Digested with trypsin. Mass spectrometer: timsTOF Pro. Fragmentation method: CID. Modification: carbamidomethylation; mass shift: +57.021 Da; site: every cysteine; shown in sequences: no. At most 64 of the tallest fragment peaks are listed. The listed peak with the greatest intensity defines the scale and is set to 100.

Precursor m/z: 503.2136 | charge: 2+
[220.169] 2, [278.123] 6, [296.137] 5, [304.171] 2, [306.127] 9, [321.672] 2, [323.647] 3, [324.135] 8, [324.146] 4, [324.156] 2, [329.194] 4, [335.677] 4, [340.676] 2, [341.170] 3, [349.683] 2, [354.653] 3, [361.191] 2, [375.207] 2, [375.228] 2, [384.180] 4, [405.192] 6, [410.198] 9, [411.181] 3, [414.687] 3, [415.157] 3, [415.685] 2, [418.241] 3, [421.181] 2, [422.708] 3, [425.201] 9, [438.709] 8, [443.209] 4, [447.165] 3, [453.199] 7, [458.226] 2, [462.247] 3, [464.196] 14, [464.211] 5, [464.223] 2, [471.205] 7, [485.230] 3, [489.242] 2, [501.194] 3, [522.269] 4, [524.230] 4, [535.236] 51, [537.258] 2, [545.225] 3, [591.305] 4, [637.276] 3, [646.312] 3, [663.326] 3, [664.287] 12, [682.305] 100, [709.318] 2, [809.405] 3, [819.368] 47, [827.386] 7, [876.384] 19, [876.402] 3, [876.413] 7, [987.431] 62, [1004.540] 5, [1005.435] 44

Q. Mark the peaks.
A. [(682.31, "y5"), (535.24, "y4"), (819.37, "y6"), (1005.44, "precursor"), (876.38, "y7"), (464.20, "y3"), (664.29, "y5-H2O"), (306.13, "b3-H2O"), (324.14, "b3"), (453.20, "b4-H2O"), (471.21, "b4"), (827.39, "b7"), (405.19, "b7-H2O++"), (296.14, "a3"), (524.23, "b5-H2O"), (443.21, "a4"), (447.17, "y3-NH3"), (349.68, "b6++"), (340.68, "b6-H2O++")]

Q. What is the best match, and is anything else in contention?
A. EGHFAREC
Reliability: 99%
Other contenders: none